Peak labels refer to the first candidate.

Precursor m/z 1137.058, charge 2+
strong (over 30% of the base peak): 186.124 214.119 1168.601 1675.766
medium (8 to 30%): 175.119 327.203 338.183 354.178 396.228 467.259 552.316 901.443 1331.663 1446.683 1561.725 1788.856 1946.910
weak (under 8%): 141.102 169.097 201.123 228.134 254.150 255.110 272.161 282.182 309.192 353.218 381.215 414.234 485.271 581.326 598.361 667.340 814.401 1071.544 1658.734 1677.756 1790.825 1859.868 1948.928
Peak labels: 175.12 is y1, 186.12 is a2, 201.12 is internal-LS, 214.12 is b2, 228.13 is internal-LN, 254.15 is internal-LSA-H2O, 272.16 is internal-LSA, 309.19 is b3-H2O, 327.20 is b3, 338.18 is y2, 396.23 is b4-H2O, 414.23 is b4, 467.26 is b5-H2O, 485.27 is b5, 552.32 is y4, 581.33 is b6-NH3, 598.36 is b6, 667.34 is y5, 814.40 is y6, 901.44 is y7, 1071.54 is y9, 1168.60 is y10, 1331.66 is y11, 1446.68 is y12, 1561.73 is y13, 1658.73 is y14-NH3, 1675.77 is y14, 1788.86 is y15, 1859.87 is y16, 1946.91 is y17
Candidates:
1) NVLSALNDDYPGLSFDTIYR (99%)
PTMs: none
Monoisotopic mass: 2272.1012 Da
Explained intensity: 93%
Backbone bonds with an ion: 16 of 19
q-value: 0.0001
Protein: Zinc-specific metallo-regulatory protein (zur, P54479)
Observed mass: 2272.101 Da
Order not shown by the fragments: N1-V2, G12-L13, T17-I18

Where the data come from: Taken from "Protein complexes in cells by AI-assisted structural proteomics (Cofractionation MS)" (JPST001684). Sample organism: Bacillus subtilis subsp. subtilis str. 168. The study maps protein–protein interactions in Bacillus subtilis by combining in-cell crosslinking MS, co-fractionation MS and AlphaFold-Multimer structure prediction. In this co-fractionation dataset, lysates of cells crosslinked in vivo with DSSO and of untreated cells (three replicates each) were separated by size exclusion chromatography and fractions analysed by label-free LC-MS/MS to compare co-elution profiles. Recorded for this sample: strain: 168. Digestion protease: trypsin. Acquisition instrument: Q Exactive.